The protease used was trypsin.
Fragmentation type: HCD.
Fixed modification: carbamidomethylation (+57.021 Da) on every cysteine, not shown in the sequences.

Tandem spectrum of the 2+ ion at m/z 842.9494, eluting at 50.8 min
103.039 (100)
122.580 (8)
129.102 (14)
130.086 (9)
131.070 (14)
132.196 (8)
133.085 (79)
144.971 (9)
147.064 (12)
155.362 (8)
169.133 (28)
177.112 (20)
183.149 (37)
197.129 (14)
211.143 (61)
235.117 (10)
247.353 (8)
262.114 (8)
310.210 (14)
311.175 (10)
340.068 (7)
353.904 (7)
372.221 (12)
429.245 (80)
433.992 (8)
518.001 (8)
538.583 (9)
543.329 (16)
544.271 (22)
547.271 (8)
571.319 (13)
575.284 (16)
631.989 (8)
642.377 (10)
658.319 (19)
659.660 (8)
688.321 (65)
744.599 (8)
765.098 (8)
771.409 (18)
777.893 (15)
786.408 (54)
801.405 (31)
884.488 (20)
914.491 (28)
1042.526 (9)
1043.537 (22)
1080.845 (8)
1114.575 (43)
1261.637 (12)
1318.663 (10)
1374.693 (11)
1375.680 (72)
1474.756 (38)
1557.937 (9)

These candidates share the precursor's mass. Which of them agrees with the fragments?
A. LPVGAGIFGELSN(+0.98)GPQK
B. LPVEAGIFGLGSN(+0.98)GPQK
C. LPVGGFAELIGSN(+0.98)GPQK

Best fit: C
Totals of matched b and y ions: 9 for A, 11 for B and 18 for C.

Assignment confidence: confident, 99%
Peak assignments:
m/z 129.102: y1-H2O
m/z 130.086: y1-NH3
m/z 169.133: int(PV-CO)
m/z 183.149: a2
m/z 197.129: int(PV)
m/z 211.143: b2
m/z 310.210: b3
m/z 372.221: y3
m/z 429.245: y4
m/z 543.329: a6
m/z 544.271: y5
m/z 571.319: b6
m/z 688.321: y7
m/z 771.409: b8
m/z 777.893: y16-NH3^2
m/z 786.408: y16^2
m/z 801.405: y8
m/z 884.488: b9
m/z 914.491: y9
m/z 1043.537: y10
m/z 1114.575: y11
m/z 1261.637: y12
m/z 1318.663: y13
m/z 1375.680: y14
m/z 1474.756: y15